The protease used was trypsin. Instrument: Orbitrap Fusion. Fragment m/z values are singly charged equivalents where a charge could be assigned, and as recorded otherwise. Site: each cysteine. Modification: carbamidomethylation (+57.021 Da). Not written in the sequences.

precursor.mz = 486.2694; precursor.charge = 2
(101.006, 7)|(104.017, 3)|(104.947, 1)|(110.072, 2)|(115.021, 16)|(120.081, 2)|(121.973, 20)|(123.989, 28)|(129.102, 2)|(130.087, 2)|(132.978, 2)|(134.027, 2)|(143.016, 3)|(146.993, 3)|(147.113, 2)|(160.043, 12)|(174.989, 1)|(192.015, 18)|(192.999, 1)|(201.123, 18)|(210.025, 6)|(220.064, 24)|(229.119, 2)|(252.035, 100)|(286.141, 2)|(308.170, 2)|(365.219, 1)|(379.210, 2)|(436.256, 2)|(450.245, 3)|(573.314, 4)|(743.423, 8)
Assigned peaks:
* 201.123 = a2
* 743.423 = y7
* 573.314 = y5
* 129.102 = y1-H2O
* 147.113 = y1
* 110.072 = Imm-H
* 286.141 = b3
* 436.256 = y4
* 229.119 = b2
* 130.087 = y1-NH3
* 120.081 = Imm-F
* 365.219 = y3
Plausible peptides: {"DIGLHAAFK": "fairly confident"}
Molecular formula: C45H70N12O12
Calculated monoisotopic mass: 970.5236 Da
Error: +0.6 ppm
Share of listed intensity explained: 16%
Neutral mass: 970.524 Da